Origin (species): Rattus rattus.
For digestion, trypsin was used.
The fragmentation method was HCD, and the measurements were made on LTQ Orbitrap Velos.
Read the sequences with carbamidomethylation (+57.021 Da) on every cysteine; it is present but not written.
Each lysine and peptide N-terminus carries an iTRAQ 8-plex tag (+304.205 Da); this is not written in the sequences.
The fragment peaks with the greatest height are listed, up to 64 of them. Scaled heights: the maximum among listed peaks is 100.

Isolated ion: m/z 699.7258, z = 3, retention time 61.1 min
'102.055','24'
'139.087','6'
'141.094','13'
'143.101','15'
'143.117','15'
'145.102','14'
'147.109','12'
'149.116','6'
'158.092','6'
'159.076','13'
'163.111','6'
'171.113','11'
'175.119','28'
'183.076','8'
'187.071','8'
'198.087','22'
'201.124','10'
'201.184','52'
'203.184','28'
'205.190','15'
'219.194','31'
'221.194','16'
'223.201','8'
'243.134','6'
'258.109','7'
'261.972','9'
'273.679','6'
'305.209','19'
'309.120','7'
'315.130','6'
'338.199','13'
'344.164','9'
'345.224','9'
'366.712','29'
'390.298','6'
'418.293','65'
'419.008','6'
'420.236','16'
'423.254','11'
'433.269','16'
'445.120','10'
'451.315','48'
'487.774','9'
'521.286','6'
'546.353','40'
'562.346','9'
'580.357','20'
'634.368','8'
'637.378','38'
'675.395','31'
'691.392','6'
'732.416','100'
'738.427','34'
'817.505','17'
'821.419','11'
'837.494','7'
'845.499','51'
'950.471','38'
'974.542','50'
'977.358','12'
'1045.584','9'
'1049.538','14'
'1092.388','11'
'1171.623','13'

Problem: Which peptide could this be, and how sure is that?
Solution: LQEGLEAGSAVTGEK, 0.99

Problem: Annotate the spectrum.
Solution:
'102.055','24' [imm. E]
'139.087','6' [?]
'141.094','13' [?]
'143.101','15' [?]
'143.117','15' [internal-GL-CO]
'145.102','14' [?]
'147.109','12' [?]
'149.116','6' [?]
'158.092','6' [?]
'159.076','13' [internal-SA]
'163.111','6' [?]
'171.113','11' [internal-GL]
'175.119','28' [?]
'183.076','8' [?]
'187.071','8' [internal-EG]
'198.087','22' [?]
'201.124','10' [internal-VT]
'201.184','52' [?]
'203.184','28' [?]
'205.190','15' [?]
'219.194','31' [?]
'221.194','16' [?]
'223.201','8' [?]
'243.134','6' [internal-LE]
'258.109','7' [internal-QE]
'261.972','9' [?]
'273.679','6' [?]
'305.209','19' [intact tag]
'309.120','7' [?]
'315.130','6' [internal-QEG]
'338.199','13' [?]
'344.164','9' [?]
'345.224','9' [?]
'366.712','29' [?]
'390.298','6' [a1]
'418.293','65' [b1]
'419.008','6' [?]
'420.236','16' [?]
'423.254','11' [?]
'433.269','16' [?]
'445.120','10' [?]
'451.315','48' [y1]
'487.774','9' [?]
'521.286','6' [?]
'546.353','40' [b2]
'562.346','9' [y2-H2O]
'580.357','20' [y2]
'634.368','8' [?]
'637.378','38' [y3]
'675.395','31' [b3]
'691.392','6' [?]
'732.416','100' [b4]
'738.427','34' [y4]
'817.505','17' [a5]
'821.419','11' [?]
'837.494','7' [y5]
'845.499','51' [b5]
'950.471','38' [?]
'974.542','50' [b6]
'977.358','12' [?]
'1045.584','9' [b7]
'1049.538','14' [?]
'1092.388','11' [?]
'1171.623','13' [b9-H2O]